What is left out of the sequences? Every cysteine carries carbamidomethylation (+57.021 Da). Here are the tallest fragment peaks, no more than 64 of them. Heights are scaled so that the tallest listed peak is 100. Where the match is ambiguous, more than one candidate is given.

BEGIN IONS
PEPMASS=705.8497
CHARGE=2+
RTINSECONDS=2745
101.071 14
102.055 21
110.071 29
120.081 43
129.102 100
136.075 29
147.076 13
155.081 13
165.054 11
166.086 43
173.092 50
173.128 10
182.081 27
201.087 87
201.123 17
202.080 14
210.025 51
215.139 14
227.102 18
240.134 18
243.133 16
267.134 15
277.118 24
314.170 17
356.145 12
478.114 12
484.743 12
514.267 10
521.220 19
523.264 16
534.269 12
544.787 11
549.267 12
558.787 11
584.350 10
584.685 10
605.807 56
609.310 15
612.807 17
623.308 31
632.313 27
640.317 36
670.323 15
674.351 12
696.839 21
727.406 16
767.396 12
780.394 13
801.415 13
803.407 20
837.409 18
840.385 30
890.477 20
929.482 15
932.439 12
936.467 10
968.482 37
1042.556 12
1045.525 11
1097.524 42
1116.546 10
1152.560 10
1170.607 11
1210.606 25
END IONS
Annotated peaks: y1 +F = 166.086 | y4 +PEE = 521.220 | y6 +RY = 840.385 | y7 +K = 968.482 | y7++ = 484.743 | y8 +E = 1097.524 | y8++ = 549.267 | y9 +I = 1210.606 | y9++ = 605.807 | y10++ +E = 670.323 | b2 +AE = 201.087 | b3 +I = 314.170 | b6 +EKR = 727.406 | b7 +Y = 890.477 | b9++ +PE = 558.787 | b10++ +E = 623.308 | y2-H2O = 277.118 | a2 = 173.092 | p-H2O++ = 696.839 | EI-CO internal = 215.139 | PE internal = 227.102 | EI internal = 243.133 | PEE internal = 356.145 | Imm-E = 102.055 | Imm-F = 120.081 | Imm-Y = 136.075
Best candidate: AEIEKRYPEEF (99%)
Molecular formula: C64H95N15O21 | Monoisotopic mass: 1409.6827 Da | Backbone bonds with an ion: 9 of 10 | From protein: 6-phosphofructo-2-kinase/fructose-2,6-bisphosphatase 2 (PFKFB2, O60825) | Position in protein: 338-348 | Measured neutral mass: 1409.685 Da

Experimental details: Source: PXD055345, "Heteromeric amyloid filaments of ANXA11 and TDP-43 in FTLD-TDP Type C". Origin (species): Homo sapiens. Experimental condition: material: prefrontal cortex, sarkosyl-insoluble filament extract; clinical group: FTLD-TDP type C; extract: sarkosyl-insoluble, chymotrypsin digest; fraction: 1. Peptides were produced with chymotrypsin as the protease. Instrument = Q Exactive Plus; fragmentation = HCD.